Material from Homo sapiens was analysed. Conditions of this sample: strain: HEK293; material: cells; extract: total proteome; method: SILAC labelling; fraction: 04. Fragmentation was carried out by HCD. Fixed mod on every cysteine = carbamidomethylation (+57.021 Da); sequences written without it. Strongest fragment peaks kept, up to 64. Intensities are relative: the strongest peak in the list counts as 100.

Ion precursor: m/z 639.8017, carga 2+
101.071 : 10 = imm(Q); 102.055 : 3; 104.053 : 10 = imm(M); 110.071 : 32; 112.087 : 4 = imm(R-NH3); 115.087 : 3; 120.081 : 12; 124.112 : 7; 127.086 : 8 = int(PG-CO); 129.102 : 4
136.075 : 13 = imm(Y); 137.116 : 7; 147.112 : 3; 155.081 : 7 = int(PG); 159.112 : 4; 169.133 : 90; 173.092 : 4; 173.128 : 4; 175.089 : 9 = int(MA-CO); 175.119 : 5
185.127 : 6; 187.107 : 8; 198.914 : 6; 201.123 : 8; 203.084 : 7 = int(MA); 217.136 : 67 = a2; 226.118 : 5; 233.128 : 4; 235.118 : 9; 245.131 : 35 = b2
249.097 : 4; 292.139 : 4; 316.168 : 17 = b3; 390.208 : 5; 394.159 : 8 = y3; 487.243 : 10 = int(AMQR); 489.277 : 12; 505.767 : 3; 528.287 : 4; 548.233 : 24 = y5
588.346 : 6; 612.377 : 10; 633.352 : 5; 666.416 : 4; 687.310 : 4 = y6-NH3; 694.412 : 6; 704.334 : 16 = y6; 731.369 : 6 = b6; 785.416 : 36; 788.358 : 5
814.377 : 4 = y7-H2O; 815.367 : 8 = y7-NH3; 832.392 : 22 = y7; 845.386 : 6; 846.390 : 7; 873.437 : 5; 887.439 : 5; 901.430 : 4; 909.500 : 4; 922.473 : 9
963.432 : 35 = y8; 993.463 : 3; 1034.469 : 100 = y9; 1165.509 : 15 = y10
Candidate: LMAMQRPGPYD
Chance of being right: 99%
Calculated mass: 1277.5897 Da